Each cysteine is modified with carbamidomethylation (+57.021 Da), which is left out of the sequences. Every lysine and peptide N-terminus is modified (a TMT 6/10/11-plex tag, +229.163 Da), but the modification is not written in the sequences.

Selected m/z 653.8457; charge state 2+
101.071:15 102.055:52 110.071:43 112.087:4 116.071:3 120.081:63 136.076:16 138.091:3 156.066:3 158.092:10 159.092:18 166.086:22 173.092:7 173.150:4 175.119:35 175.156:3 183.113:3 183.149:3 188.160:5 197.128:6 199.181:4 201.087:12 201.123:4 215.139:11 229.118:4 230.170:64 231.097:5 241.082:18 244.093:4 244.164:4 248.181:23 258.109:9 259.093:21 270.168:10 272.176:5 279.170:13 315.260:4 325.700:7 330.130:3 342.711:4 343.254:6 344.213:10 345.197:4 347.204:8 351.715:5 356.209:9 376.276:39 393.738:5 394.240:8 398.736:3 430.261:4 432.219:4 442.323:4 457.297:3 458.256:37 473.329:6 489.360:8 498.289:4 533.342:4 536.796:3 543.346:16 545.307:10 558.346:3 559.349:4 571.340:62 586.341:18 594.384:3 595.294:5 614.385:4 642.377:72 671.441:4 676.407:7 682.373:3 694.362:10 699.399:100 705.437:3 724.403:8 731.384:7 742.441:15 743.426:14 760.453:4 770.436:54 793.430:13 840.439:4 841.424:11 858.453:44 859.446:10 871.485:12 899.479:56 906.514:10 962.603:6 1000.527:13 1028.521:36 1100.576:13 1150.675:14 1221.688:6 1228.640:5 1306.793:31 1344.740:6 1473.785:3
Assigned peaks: 166.09 is y1; 279.17 is y2; 344.21 is b1; 458.26 is b2; 571.34 is b3; 642.38 is b4; 699.40 is b5; 770.44 is b6; 899.48 is b7; 1028.52 is b8; 682.37 is b5-NH3; 430.26 is a2; 543.35 is a3; 614.39 is a4; 742.44 is a6; 871.49 is a7; 1000.53 is a8; 258.11 is internal GAE; 330.13 is internal AEE; 102.06 is imm. E; 120.08 is imm. F; 230.17 is tag ion
Suggested sequence: NNLAGAEELF
ID confidence: 99%
Modified residues: only the fixed ones
Monoisotopic mass: 1305.6768 Da
Backbone bonds with an ion: 9 of 9
Peptide ends: one end was not made by the enzyme
Order not shown by the fragments: none

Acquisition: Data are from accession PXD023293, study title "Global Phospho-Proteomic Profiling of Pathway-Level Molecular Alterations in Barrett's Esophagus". The sample analysed here came from Homo sapiens. Sample details: material: esophageal biopsy; multiplexed: Barrett's esophagus, paired adjacent normal and non-Barrett's control biopsies. enzyme=trypsin. Instrument used: Q Exactive HF-X. Where isotope peaks gave a fragment's charge, it was converted to its singly charged m/z.